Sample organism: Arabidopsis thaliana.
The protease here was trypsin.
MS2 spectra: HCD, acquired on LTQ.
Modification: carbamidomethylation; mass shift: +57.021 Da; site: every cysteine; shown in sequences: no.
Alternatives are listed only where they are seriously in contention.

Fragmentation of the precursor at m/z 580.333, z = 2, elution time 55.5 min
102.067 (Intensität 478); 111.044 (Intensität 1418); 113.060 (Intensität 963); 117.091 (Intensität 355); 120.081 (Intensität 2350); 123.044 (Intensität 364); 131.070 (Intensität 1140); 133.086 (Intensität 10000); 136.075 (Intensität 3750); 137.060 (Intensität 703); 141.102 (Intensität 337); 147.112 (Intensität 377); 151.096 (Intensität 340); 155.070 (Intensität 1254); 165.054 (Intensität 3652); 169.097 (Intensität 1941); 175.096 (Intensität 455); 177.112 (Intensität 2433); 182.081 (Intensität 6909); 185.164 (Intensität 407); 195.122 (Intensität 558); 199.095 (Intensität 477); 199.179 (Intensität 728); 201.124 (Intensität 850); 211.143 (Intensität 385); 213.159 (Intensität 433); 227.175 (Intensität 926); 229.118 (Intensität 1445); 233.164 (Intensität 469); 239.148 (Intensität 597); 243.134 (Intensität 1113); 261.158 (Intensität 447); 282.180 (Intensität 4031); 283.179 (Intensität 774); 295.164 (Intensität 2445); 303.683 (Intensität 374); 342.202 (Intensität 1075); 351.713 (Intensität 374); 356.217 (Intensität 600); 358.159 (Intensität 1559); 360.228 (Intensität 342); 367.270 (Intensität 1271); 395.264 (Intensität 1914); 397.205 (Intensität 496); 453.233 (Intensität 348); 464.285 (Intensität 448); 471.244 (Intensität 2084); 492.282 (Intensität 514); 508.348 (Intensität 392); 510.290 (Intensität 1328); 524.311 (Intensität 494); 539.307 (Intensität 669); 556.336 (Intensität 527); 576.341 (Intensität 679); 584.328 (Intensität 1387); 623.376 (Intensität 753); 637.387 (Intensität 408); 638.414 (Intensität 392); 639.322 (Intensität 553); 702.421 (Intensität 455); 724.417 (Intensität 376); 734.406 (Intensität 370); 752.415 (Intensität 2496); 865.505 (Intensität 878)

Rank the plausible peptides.
1) LDLELPALLY - almost certain, 99%

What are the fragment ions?
182.081 (y1); 295.164 (y2); 576.341 (y5); 229.118 (b2); 342.202 (b3); 471.244 (b4); 584.328 (b5); 752.415 (b7); 865.505 (b8); 453.233 (b4-H2O); 734.406 (b7-H2O); 201.124 (a2); 556.336 (a5); 724.417 (a7); 282.180 (int(LPA)); 356.217 (int(LEL)); 358.159 (int(DLE)); 395.264 (int(LPAL)); 136.075 (Y immonium)

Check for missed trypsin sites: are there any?
It has none.

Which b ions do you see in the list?
b2, b3, b4, b5, b7 and b8.

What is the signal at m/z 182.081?
The identity of the m/z 182.081 peak is y1: the last residue (Y), charge 1+.

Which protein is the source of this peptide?
ABC transporter F family member 1 (ABCF1, Q9FJH6), residues 456 to 465.